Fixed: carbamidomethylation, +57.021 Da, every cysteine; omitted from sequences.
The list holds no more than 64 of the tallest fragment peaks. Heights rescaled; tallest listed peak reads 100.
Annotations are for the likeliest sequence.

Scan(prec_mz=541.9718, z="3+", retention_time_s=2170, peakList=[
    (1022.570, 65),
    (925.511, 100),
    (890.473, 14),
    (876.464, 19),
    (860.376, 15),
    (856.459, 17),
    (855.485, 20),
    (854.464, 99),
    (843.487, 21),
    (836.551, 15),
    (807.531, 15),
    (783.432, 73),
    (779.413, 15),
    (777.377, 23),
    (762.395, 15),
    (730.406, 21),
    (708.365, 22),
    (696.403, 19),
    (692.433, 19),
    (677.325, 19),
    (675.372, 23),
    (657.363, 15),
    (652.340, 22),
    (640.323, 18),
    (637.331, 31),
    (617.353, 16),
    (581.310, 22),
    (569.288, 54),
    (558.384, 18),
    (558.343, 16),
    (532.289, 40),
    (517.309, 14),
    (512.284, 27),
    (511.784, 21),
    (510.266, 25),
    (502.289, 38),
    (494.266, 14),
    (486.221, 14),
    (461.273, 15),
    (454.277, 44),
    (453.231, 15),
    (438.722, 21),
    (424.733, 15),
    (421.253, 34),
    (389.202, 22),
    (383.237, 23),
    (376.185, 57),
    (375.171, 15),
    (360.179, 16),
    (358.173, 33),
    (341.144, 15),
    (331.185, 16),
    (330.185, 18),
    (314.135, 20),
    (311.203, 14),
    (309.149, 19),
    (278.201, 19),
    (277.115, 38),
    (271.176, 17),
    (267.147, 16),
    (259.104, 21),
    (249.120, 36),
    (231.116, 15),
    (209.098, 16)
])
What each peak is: 383.237 (y3) | 454.277 (y4) | 696.403 (y6) | 783.432 (y7) | 854.464 (y8) | 925.511 (y9) | 1022.570 (y10) | 511.784 (y10^2+) | 277.115 (b2) | 376.185 (b3) | 259.104 (b2-18) | 358.173 (b3-18) | 730.406 (b14-18^2+) | 249.120 (a2) | 421.253 (LAHV internal) | 569.288 (PAASEL internal) | 512.284 (y10^2+ iso1)
Candidate: EFVLLPAASELAHVK - 99%
Mods: none
Molecular formula: C76H122N18O21
Calculated mass: 1622.9032 Da
Precursor mass error: -5.9 ppm
Intensity explained: 47%
Bonds covered: 9 of 14
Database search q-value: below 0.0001
Source protein: Serine/threonine-protein kinase D2 (Prkd2, Q8BZ03)
Location: 56-70

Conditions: The sample was prepared from Mus musculus. Cleaved with trypsin. MS instrument: timsTOF Pro 2.